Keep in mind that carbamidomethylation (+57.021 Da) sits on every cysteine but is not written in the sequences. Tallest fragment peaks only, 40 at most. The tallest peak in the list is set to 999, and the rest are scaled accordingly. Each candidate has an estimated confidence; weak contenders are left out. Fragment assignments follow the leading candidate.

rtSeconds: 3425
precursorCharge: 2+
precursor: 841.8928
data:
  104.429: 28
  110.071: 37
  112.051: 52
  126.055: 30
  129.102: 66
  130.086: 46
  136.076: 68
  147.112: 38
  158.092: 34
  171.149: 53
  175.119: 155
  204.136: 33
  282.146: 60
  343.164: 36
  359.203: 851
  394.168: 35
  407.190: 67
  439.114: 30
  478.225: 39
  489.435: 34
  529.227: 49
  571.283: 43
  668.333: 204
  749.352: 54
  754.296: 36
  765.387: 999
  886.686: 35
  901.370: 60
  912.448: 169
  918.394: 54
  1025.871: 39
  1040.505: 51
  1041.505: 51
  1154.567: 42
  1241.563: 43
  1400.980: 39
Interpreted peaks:
175.119 → y(1)+ +R
359.203 → y(3)+ +PS
571.283 → y(5)+ +PD
668.333 → y(6)+ +P
765.387 → y(7)+ +P
912.448 → y(8)+ +F
1040.505 → y(9)+ +Q
1154.567 → y(10)+ +N
529.227 → b(6)+
918.394 → b(9)+ +NQF
158.092 → y(1)-NH3+
754.296 → b(8)-NH3+
901.370 → b(9)-NH3+
343.164 → int. GPTS
407.190 → int. PPPD
1041.505 → y(9)+ iso1
Leading candidate: ADGPTSNQFPPPDPSR (confidence 0.99)
Modifications: none
Calculated monoisotopic mass: 1681.7696 Da
Precursor error: +0.9 ppm
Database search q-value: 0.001
Taxon: Chlorella vulgaris
Order not shown by the fragments: A1-S6, P12-D13, P14-S15

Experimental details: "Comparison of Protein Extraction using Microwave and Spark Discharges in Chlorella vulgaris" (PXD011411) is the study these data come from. Sample origin: Chlorella vulgaris. Pellets bead-homogenised in TRIS/NaCl/TCEP buffer with CHAPS rinse; acetone precipitation, TCEP reduction, iodoacetamide alkylation, trypsin digestion, C18 stage-tip desalting; nano-LC reversed-phase C18 245 min gradient on Q Exactive, DDA Top10 HCD, label-free. Proteins were digested with trypsin. Instrument: Q Exactive; fragmentation: HCD.